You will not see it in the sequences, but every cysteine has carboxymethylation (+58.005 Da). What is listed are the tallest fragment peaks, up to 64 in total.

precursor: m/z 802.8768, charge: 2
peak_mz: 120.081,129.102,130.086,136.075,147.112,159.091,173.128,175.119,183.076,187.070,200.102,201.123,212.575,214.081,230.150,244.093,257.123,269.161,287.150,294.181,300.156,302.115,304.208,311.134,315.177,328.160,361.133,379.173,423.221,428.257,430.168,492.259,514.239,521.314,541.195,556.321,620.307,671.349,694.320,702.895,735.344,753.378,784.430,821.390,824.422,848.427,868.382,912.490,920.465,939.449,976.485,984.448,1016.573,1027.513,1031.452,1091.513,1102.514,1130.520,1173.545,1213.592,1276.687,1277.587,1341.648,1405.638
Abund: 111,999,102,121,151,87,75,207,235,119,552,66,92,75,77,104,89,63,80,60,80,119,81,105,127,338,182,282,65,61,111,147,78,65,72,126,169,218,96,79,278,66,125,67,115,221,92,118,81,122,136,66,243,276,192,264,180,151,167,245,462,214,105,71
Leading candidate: AQQWDQLDQLGM[Oxidation]R [99%]
PTMs: oxidation on M12
Calculated monoisotopic mass: 1603.7413 Da
Error: -1.4 ppm
Matched intensity: 48%
Bond coverage: 9 of 12
Observed mass: 1603.739 Da
Order not fixed by the main ion series: A1-Q2, D8-Q9, G11-M12
Ion assignments: 175.119 y1 +R, 379.173 y3 +GM[Oxidation], 492.259 y4 +L, 735.344 y6 +DQ, 848.427 y7 +L, 976.485 y8 +Q, 1091.513 y9 +D, 1277.587 y10 +W, 1405.638 y11 +Q, 200.102 b2 +AQ, 328.160 b3 +Q, 514.239 b4 +W, 315.177 y3-CH4SO, 428.257 y4-CH4SO, 556.321 y5-CH4SO, 671.349 y6-CH4SO, 784.430 y7-CH4SO, 912.490 y8-CH4SO, 1027.513 y9-CH4SO, 1213.592 y10-CH4SO, 1341.648 y11-CH4SO, 694.320 y11-H2O 2+, 183.076 b2-NH3, 311.134 b3-NH3, 430.168 internal QWD, 159.091 Imm-W

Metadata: The study covers Callithrix jacchus and Mus musculus. The sample: health: normal; time: adult; extract: postsynaptic density fraction. Enzymatic digestion was performed using trypsin. Run on Q Exactive HF-X, fragmented with HCD.